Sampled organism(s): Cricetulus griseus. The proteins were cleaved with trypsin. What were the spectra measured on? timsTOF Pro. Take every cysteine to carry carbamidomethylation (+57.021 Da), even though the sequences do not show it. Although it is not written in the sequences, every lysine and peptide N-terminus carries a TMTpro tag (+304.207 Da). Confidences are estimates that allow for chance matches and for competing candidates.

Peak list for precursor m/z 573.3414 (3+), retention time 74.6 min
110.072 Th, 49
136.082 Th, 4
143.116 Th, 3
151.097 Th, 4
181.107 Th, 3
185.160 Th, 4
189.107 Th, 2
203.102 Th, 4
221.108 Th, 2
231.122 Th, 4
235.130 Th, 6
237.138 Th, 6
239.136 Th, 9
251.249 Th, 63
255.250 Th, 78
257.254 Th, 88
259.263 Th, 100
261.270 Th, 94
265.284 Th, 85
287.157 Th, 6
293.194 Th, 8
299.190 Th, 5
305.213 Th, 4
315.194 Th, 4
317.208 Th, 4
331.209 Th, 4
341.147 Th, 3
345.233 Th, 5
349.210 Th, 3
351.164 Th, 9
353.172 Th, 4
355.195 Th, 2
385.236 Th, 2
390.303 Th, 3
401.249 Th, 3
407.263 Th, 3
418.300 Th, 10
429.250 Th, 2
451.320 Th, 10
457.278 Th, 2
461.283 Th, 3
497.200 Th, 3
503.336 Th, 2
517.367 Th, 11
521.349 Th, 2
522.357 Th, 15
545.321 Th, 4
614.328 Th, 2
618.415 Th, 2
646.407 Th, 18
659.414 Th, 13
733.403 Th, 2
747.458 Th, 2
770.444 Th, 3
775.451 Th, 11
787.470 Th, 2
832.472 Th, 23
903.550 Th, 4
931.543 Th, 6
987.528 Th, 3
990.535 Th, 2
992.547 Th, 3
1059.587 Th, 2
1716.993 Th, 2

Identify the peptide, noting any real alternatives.
LVEEGVQHAK, 99%

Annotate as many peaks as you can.
451.32 y1 | 522.36 y2 | 659.41 y3 | 787.47 y4 | 418.30 b1 | 517.37 b2 | 646.41 b3 | 775.45 b4 | 832.47 b5 | 931.54 b6 | 770.44 y4-NH3 | 390.30 a1 | 618.42 a3 | 747.46 a4 | 903.55 a6 | 110.07 Imm-H | 305.21 tag ion

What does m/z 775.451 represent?
m/z 775.451 is identified as b4, representing the first 4 residues (LVEE), charge 1+.